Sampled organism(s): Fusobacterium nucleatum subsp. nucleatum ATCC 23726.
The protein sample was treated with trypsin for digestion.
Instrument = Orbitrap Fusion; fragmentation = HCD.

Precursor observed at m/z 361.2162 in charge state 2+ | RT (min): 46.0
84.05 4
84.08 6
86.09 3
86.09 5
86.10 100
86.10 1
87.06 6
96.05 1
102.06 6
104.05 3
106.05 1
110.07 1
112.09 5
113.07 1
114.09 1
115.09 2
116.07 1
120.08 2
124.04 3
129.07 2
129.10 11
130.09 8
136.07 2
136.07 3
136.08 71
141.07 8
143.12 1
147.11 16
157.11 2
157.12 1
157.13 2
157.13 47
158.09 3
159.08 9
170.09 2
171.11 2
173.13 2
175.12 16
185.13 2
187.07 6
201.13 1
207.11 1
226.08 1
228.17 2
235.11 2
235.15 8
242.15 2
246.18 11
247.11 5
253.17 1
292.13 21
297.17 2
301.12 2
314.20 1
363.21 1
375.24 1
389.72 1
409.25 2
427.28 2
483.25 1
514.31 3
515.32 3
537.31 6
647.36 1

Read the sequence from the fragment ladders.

A precursor at m/z 361.2162 with charge 2+ means a neutral mass of 720.418 Da.

y series from the C-terminal end, starting value H2O + H+ (19.018):
y1 147.11: +128.09 = K
y2 246.18: +99.07 = V
y3 409.25: +163.07 = Y
y(n) 537.31: +128.06 = maybe Q, or A + G; order not shown
From the final y ion to the full peptide (MH+): 184.12 = maybe A + L/I; order not shown

b fragments, read from the N-terminus, starting with one proton (1.007):
b2 185.13: +184.12 = maybe A + L/I; order not shown
b3 242.15: +57.02 = G

Given the precursor mass, the b ion at 242.15 and the y ion at 409.25 break bonds that are 71.03 apart: A

Result: <184.12>GAYVK, incomplete where a mass is shown.

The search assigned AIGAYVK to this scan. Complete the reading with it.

- AI: calculated 184.121, observed 184.12
Total: 720.417 Da calculated, 720.418 Da from the precursor.

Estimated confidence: highly likely
Assigned peaks: {"y1": 147.11, "y2": 246.18, "y3": 409.25, "y5": 537.31, "b2": 185.13, "b3": 242.15, "y1-H2O": 129.10, "y1-NH3": 130.09, "y2-H2O": 228.17, "a2": 157.13, "int(GA)": 129.07, "int(IG-CO)": 143.12, "int(IG)": 171.11, "int(AY-CO)": 207.11, "int(AY)": 235.11, "int(GAY)": 292.13, "K-NH3 immonium": 84.08, "L/I immonium": 86.10, "Y immonium": 136.08}